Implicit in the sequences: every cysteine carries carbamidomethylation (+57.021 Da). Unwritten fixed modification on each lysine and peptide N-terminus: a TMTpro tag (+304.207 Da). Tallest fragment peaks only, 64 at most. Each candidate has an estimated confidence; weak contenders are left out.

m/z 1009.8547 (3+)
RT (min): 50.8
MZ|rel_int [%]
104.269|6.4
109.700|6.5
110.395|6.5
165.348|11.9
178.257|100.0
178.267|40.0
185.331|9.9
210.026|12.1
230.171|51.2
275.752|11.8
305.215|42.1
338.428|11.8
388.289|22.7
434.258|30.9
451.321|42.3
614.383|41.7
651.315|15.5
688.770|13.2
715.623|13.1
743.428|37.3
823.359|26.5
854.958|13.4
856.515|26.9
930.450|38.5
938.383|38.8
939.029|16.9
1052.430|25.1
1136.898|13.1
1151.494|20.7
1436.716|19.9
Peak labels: 451.321: y(1), 305.215: cleaved tag, 614.383: y(2), 938.383: b(6), 743.428: y(3), 434.258: b(1), 856.515: y(4), 823.359: b(5), 1052.430: b(7), 1151.494: b(8), 939.029: y(10)(2+), 651.315: b(3)
Putative peptide: EGCGDDNVCNSNLKLEYK (high)
Formula: C109[13C]21H210N28[15N]6O43S2
Calculated monoisotopic mass: 3026.5259 Da
Cleavages seen: 10 of 17
Order taken from the database: G2-C3, G4-D5, C9-K14

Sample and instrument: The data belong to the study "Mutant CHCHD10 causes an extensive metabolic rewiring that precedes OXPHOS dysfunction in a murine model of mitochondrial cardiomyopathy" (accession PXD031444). Sample from Mus musculus. Sample details: material: heart. The digestion used trypsin. Which instrument and fragmentation? Orbitrap Fusion Lumos and HCD.